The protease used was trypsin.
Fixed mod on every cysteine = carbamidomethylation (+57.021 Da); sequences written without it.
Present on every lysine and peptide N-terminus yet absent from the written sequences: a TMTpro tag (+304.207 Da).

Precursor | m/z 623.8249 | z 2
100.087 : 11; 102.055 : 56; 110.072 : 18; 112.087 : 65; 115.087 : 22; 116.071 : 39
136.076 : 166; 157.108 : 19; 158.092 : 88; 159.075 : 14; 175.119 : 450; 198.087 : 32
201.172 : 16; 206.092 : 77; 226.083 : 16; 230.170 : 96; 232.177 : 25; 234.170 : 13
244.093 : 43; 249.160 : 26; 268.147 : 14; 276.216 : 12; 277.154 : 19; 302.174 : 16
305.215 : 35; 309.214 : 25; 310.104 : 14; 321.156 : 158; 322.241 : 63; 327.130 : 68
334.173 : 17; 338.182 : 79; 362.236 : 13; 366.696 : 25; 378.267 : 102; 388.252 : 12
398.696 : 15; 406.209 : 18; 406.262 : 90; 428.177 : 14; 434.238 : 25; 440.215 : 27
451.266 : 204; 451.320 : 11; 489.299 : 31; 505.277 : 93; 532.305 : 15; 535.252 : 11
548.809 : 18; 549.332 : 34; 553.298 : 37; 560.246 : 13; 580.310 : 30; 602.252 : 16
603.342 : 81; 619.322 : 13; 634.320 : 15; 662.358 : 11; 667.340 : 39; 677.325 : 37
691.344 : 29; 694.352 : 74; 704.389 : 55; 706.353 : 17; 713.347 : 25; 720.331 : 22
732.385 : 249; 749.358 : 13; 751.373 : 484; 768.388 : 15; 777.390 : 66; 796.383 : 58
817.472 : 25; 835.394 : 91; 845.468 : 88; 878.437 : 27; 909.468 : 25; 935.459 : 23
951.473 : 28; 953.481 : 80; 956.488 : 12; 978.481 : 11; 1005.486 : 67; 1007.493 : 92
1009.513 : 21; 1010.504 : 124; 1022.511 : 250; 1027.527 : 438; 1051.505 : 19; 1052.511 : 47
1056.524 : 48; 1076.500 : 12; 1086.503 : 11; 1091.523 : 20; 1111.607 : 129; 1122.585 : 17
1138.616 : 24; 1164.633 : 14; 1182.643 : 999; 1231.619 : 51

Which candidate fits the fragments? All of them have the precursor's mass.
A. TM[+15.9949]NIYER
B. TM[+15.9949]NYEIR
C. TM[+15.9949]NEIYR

C.

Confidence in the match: 99%
Annotated peaks: immonium E at 102.055 | immonium R-NH3 at 112.087 | immonium Y at 136.076 | y1-H2O at 157.108 | y1-NH3 at 158.092 | y1 at 175.119 | whole tag at 305.215 | y2-NH3 at 321.156 | y2 at 338.182 | a1 at 378.267 | b1 at 406.262 | y3-NH3 at 434.238 | y3 at 451.266 | b2-CH4SO at 489.299 | b2 at 553.298 | y4 at 580.310 | b3-CH4SO at 603.342 | b3 at 667.340 | y5-NH3 at 677.325 | y5 at 694.352 | b4-CH4SO at 732.385 | a4 at 768.388 | y6-CH4SO at 777.390 | b4 at 796.383 | b5-CH4SO at 845.468 | b5 at 909.468